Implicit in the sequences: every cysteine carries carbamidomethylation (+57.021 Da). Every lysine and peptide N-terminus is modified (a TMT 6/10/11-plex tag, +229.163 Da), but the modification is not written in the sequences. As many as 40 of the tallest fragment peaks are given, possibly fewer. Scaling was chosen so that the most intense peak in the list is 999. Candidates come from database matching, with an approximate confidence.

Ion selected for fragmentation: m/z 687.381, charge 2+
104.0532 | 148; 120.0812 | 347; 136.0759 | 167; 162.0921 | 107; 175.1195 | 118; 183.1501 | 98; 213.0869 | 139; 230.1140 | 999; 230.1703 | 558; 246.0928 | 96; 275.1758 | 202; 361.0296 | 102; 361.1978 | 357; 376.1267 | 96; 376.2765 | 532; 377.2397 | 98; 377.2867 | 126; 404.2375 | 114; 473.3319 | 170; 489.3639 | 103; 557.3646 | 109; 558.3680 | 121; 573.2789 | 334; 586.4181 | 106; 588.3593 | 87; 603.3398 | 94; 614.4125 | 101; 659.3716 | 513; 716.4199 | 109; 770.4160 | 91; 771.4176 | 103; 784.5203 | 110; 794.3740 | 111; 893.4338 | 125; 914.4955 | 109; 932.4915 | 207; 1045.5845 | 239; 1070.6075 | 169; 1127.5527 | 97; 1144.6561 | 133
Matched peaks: 120.0812: imm. F; 213.0869: y2-NH3; 230.1140: y2; 230.1703: whole tag; 377.2397: b1; 603.3398: b3; 716.4199: b4; 771.4176: y7; 914.4955: b6-H2O; 932.4915: b6; 1045.5845: b7; 1144.6561: b8
Interpretation: FPELESLVPN [near certain, 99%]
Cleavages seen: 6 of 9; Protein: U4/U6 small nuclear ribonucleoprotein Prp31 (Prpf31, A6KS26); Location: 122-131; Neutral mass: 1372.747 Da; Peptide ends: one end was not made by the enzyme

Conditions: The sample originates from Rattus norvegicus. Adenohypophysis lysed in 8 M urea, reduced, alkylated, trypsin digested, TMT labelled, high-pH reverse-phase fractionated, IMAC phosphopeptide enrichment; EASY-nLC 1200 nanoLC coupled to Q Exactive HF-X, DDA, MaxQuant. Conditions of this sample: material: adenohypophysis; multiplexed conditions: negative control and GnRH (gonadorelin) treated. Digest: trypsin. How were the ions fragmented? By HCD.